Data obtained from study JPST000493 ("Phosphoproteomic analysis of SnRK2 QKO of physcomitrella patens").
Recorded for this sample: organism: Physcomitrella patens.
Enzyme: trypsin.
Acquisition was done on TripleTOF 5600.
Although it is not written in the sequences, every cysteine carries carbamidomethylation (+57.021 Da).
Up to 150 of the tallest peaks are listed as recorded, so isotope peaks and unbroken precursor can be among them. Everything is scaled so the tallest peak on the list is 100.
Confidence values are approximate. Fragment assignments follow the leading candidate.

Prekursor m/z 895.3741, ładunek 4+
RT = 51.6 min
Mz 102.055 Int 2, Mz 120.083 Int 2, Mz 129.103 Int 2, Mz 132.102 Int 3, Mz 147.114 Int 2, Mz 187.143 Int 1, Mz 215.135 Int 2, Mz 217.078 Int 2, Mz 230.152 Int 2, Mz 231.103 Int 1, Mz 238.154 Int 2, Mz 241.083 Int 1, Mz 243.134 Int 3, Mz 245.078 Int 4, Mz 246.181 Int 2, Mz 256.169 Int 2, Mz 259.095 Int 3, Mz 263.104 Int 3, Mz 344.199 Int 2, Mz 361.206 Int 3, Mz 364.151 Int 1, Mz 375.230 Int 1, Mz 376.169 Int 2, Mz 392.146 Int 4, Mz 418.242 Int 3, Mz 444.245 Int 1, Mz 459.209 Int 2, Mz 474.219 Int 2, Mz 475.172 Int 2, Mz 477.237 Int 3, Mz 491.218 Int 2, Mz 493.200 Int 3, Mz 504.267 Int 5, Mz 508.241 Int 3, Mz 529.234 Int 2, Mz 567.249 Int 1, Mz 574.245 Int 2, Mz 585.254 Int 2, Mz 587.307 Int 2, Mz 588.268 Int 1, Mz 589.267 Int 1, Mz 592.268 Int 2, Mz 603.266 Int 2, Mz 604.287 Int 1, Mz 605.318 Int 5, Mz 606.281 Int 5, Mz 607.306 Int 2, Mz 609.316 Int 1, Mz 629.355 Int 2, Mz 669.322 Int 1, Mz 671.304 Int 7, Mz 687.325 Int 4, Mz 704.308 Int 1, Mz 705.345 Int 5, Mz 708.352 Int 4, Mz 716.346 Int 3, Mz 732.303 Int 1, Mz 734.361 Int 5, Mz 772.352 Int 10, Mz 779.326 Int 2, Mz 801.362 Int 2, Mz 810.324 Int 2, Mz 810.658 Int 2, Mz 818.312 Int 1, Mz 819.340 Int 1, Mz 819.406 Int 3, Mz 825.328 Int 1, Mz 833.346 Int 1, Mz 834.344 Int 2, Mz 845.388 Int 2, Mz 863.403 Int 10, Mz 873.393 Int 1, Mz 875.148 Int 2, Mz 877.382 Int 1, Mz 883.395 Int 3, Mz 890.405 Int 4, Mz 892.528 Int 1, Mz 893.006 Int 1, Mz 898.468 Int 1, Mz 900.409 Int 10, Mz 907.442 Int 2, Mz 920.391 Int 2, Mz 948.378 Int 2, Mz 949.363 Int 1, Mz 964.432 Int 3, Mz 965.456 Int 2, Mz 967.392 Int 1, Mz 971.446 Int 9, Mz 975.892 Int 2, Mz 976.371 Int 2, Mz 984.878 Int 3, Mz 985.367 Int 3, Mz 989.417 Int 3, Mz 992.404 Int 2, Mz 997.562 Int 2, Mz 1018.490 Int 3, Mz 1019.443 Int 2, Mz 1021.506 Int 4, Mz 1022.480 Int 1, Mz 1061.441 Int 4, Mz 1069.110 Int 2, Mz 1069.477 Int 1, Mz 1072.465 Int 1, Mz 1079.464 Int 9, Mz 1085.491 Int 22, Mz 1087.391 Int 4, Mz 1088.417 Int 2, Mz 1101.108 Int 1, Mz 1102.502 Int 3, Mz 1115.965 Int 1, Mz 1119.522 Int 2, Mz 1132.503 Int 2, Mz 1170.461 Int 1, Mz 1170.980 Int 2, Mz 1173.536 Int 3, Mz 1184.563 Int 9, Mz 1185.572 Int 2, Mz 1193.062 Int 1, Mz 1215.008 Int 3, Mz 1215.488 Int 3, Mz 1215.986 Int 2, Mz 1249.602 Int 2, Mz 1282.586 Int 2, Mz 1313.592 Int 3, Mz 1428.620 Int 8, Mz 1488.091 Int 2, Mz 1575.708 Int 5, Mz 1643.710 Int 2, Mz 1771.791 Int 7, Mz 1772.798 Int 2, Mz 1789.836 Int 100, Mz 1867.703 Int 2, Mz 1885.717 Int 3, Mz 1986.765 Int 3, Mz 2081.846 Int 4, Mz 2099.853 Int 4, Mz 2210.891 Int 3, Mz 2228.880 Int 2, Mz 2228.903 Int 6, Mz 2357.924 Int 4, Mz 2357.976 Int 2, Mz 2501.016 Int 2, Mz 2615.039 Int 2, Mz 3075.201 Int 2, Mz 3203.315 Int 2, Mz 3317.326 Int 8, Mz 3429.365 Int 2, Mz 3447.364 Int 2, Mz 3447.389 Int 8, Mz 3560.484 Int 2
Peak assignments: 102.055 a1, 132.102 y1, 217.078 b2, 243.134 y2-H2O, 376.169 y3, 474.219 y8-NH3(2+), 475.172 int DTEE, 504.267 y4, 567.249 y10-NH3(2+), 587.307 y5-H2O, 605.318 y5, 716.346 y6-H2O, 734.361 y6, 810.324 b21(3+), 810.658 b21(3+) iso1, 818.312 b7, 845.388 y7-H2O, 863.403 y7, 964.432 y8, 984.878 b17-H2O(2+), 985.367 b17-NH3(2+), 1072.465 y19-NH3(2+), 1079.464 y9, 1132.503 y10-H2O, 1170.461 b20-H2O(2+), 1170.980 b20-NH3(2+), 1215.008 b21(2+), 1575.708 y14-NH3, 1867.703 b16-H2O, 1885.717 b16, 1986.765 b17, 2081.846 b18-H2O, 2099.853 b18, 2210.891 b19-H2O, 2228.880 b19, 2357.924 b20, 2615.039 b23, 3075.201 b27, 3203.315 b28, 3429.365 b30-H2O, 3447.364 b30
Sequences that fit: {"ESGEYDHNEELDHSDQTLEEAADTEETKDEL": "99%"}
Mods: none
Elemental formula: C145H216N38O68
Theoretical neutral mass: 3577.4612 Da
Mass error: +1.7 ppm
Share of listed intensity explained: 23%
Backbone bonds with an ion: 16 of 30
Order taken from the database: E1-S2, G3-H7, N8-Q16, D29-E30
Likely also present: LTFDEVNAQTYM(+15.99)DVK (2+, m/z 895.42): 147.114 y1, 246.181 y2, 477.237 b4, 508.241 y4, 606.281 b5, 671.304 y5, 705.345 b6, 772.352 y6, 1018.490 b9, 1085.491 y9, 1184.563 y10